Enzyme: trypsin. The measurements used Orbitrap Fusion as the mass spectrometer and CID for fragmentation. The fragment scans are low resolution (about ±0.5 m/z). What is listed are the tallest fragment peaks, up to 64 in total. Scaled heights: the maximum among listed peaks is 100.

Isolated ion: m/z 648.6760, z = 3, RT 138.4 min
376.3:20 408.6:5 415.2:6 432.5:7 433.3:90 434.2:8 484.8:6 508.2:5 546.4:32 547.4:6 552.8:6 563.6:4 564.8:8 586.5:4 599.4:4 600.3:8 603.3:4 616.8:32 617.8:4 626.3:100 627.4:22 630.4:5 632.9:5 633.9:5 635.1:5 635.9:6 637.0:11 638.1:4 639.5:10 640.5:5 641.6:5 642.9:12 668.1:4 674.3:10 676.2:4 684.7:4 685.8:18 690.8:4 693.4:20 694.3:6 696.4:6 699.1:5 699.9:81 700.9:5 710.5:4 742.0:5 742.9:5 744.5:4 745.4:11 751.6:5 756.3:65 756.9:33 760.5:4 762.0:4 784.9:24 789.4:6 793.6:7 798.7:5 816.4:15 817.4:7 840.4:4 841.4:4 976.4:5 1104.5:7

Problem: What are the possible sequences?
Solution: (+229.16)-EMLAAAC(+57.02)QM(+15.99)FLGK(+229.16) (firm)

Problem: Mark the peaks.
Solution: 376.3 y1, 408.6 b6^2, 415.2 y2-H2O, 433.3 y2, 434.2 y2 13C, 484.8 y6^2, 546.4 y3, 547.4 y3 13C, 552.8 b8^2, 564.8 y7^2, 600.3 y8^2, 603.3 b3, 626.3 b9^2, 635.9 y9^2, 642.9 precursor-H2O^3, 674.3 b4, 693.4 y4, 694.3 y4 13C, 699.9 b10^2, 745.4 b5, 756.3 b11^2, 784.9 b12^2, 816.4 b6, 817.4 b6 13C, 840.4 y5, 976.4 b7, 1104.5 b8

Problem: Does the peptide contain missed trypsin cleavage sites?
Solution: No site was missed.

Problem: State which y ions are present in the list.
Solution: y1, y2, y3, y4, y5, y6, y7, y8 and y9.